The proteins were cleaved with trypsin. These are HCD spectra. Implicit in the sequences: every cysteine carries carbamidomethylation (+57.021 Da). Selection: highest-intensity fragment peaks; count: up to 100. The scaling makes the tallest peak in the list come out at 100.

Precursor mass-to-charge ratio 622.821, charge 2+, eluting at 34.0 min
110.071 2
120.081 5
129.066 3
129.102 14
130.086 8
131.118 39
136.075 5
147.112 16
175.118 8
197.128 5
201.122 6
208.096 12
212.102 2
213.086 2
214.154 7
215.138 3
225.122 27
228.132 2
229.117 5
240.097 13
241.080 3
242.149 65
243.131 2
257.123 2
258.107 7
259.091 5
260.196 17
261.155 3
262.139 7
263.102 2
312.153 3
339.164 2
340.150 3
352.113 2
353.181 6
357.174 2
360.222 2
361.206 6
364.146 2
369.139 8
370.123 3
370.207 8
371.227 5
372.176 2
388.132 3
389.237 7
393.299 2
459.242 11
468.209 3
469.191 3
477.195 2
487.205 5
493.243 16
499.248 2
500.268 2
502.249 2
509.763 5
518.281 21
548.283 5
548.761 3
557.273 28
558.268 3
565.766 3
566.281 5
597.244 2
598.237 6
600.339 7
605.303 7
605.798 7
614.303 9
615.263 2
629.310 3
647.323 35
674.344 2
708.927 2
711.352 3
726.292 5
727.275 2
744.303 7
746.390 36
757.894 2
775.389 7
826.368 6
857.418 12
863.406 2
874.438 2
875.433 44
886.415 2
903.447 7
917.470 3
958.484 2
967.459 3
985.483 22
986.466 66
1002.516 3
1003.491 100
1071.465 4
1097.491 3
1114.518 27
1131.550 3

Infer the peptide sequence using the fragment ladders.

The 2+ precursor ion, m/z 622.821, has neutral mass 1243.627 Da.

y fragments, read from the C-terminus, starting with one water and one proton (19.018):
y1 147.112: +128.094 = K
y2 260.196: +113.084 = L/I
y3 389.237: +129.041 = a gap consistent with E
y4 518.281: +129.044 = E
y5 647.323: +129.042 = E
y6 746.390: +99.067 = V
y7 875.433: +129.043 = E
y8 1003.491: +128.058 = Q
y9 1131.550: +128.059 = Q
The whole peptide (MH+) lies 113.08 above the last y ion, matching L/I

b ions in order from the N-terminus, measured from a proton (1.007):
b2 242.149: +241.142 = a gap that could be L/I + Q
b3 370.207: +128.058 = Q
b4 499.248: +129.041 = E

These steps get as far as LQQEVEE[gap 129.041]LK, leaving the gaps open. Mass does not tell L from I, so L stands for either.

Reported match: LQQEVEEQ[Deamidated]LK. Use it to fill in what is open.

129.041 Da is Q[Deamidated], whose residues add up to 129.043.
Whole peptide: calculated 1243.630 Da, measured 1243.627.

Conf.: very strong, 99%
Identified fragments: y1 (147.11); y2 (260.20); y3 (389.24); y4 (518.28); y5 (647.32); y6 (746.39); y7 (875.43); y8 (1003.49); y8(2+) (502.25); y9 (1131.55); y9(2+) (566.28); b2 (242.15); b3 (370.21); b4 (499.25); y1-H2O (129.10); y1-NH3 (130.09); y3-H2O (371.23); y4-H2O (500.27); y5-H2O (629.31); y7-H2O (857.42); y8-H2O (985.48); y8-NH3 (986.47); y8-H2O(2+) (493.24); y9-NH3 (1114.52); y9-H2O(2+) (557.27); b2-NH3 (225.12); b3-NH3 (353.18); a2 (214.15); prec-NH3(2+) (614.30); internal EV-CO (201.12); internal Q[Deamidated]L-CO (215.14); internal EV (229.12); internal QE-H2O (240.10); internal EE-H2O (241.08); internal Q[Deamidated]L (243.13); internal QQ (257.12); internal QE (258.11); internal EE (259.09); internal QEV-H2O (339.16); internal QEV (357.17); internal EEQ[Deamidated]-H2O (370.12); internal EQ[Deamidated]L (372.18); internal EEQ[Deamidated] (388.13); internal EVEE (487.21)